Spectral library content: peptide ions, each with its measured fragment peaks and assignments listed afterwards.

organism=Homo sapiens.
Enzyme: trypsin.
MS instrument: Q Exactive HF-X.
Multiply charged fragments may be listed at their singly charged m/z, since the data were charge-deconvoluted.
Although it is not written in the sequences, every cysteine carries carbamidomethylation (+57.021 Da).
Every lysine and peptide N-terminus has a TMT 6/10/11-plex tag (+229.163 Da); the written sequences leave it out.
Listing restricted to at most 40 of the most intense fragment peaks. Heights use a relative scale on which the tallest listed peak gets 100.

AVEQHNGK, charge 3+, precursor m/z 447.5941
110.072 <91> "imm H"
149.024 <9>
149.045 <11>
151.042 <8>
167.056 <25>
169.053 <8>
185.092 <8>
208.954 <11>
210.951 <11>
215.096 <16>
215.106 <100>
215.605 <15>
215.611 <13>
215.617 <10>
215.623 <9>
223.158 <7>
226.042 <8>
230.171 <33> "cleaved tag"
301.208 <13> "b1+"
308.012 <7>
344.016 <7>
360.029 <34>
361.026 <51>
362.026 <87>
376.277 <17> "y1+"
400.276 <10> "b2+"
416.230 <10>
433.298 <29> "y2+"
492.823 <8>
501.324 <10> "a3+"
514.836 <14>
529.318 <63> "b3+"
546.346 <10>
547.341 <30> "y3+"
565.359 <9>
657.379 <24> "b4+"
785.142 <7>
790.779 <7>
1041.553 <8>
1221.448 <7>
Estimated confidence: 99%

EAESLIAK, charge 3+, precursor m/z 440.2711
102.055 <14> "imm E"
110.071 <57>
120.081 <44>
136.076 <15>
166.792 <7>
173.129 <5>
175.120 <30>
203.238 <5>
212.610 <5>
230.171 <100> "cleaved tag"
231.686 <5>
248.182 <19>
276.824 <5>
291.924 <5>
343.916 <5>
359.214 <10> "b1+"
376.276 <51> "y1+"
430.250 <10> "b2+"
447.314 <76> "y2+"
473.330 <6>
486.233 <5>
548.816 <5>
559.295 <27> "b3+"
560.397 <14> "y3+"
563.358 <5>
595.332 <5>
628.316 <22> "b4-H2O+"
646.327 <62> "b4+"
657.566 <5>
677.810 <5>
690.835 <6>
722.360 <7>
722.967 <6>
731.416 <6> "a5+"
754.873 <9>
759.412 <6> "b5+"
806.832 <5>
837.114 <5>
1237.805 <10>
1601.060 <22>
Estimated confidence: 99%

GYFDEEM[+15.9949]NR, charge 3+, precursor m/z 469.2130
102.055 <21> "imm E"
110.072 <54>
120.081 <100> "imm F"
136.076 <73> "imm Y"
170.082 <16>
175.120 <24> "y1+"
198.077 <21>
230.171 <74> "cleaved tag"
255.110 <7>
272.136 <11> "y2-NH3+"
287.193 <41> "b1+"
289.163 <13> "y2+"
323.221 <12>
372.200 <21> "y3-CH4SO+"
376.277 <24>
379.272 <11>
407.783 <7>
415.798 <27>
420.790 <8>
422.261 <49> "a2+"
429.796 <30>
436.198 <10> "y3+"
437.782 <21>
450.256 <79> "b2+"
477.325 <32>
483.233 <7>
483.826 <8>
498.325 <36>
501.243 <20> "y4-CH4SO+"
514.321 <7>
569.331 <17> "a3+"
573.310 <8>
590.410 <13>
597.325 <19> "b3+"
611.373 <10>
612.276 <10>
630.286 <12> "y5-CH4SO+"
712.353 <27> "b4+"
745.314 <7> "y6-CH4SO+"
967.648 <49>
Estimated confidence: 99%

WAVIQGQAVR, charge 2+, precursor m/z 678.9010
101.071 <6> "imm Q"
110.072 <8>
158.093 <6> "y1-NH3+"
173.150 <7>
175.119 <24> "y1+"
176.160 <5>
186.088 <4>
186.153 <6>
188.160 <8>
230.171 <100> "cleaved tag"
257.124 <5> "GQA internal"
313.208 <10>
376.277 <11>
388.255 <7> "a1+"
415.288 <6>
416.250 <12> "b1+"
426.293 <10>
477.324 <8>
487.288 <16> "b2+"
525.361 <7>
586.356 <22> "b3+"
590.409 <9>
658.364 <4> "y6+"
691.926 <4>
699.441 <13> "b4+"
724.450 <7>
771.450 <6> "y7+"
827.499 <5> "b5+"
870.520 <6> "y8+"
912.502 <11>
941.556 <17> "y9+"
1059.749 <24>
1127.635 <8>
1198.672 <20>
1201.678 <36>
1356.799 <41> "parent+"
1359.856 <6>
1545.960 <5>
1814.118 <19>
1817.127 <16>
Estimated confidence: 99%

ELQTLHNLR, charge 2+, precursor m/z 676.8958
110.072 <23> "imm H"
112.087 <3> "imm R-NH3"
136.076 <3>
155.126 <3>
156.124 <3>
158.093 <5> "y1-NH3+"
173.150 <3>
175.119 <28> "y1+"
186.154 <3>
188.160 <4>
214.245 <6>
230.171 <46> "cleaved tag"
248.182 <6>
252.110 <6> "HN internal"
271.177 <4> "y2-NH3+"
288.204 <42> "y2+"
331.219 <8> "a1+"
358.229 <4>
359.214 <14> "b1+"
376.276 <5>
385.221 <3> "y3-NH3+"
472.298 <5> "b2+"
522.280 <4> "y4-NH3+"
539.305 <3> "y4+"
600.358 <9> "b3+"
660.368 <6>
701.405 <12> "b4+"
753.438 <3> "y6+"
786.496 <4> "a5+"
814.490 <13> "b5+"
881.499 <4> "y7+"
951.550 <10> "b6+"
994.582 <9> "y8+"
1065.592 <10> "b7+"
1178.641 <3>
1194.661 <18>
1197.670 <31>
1288.746 <15>
1335.763 <6>
1352.786 <100> "parent+"
Estimated confidence: 99%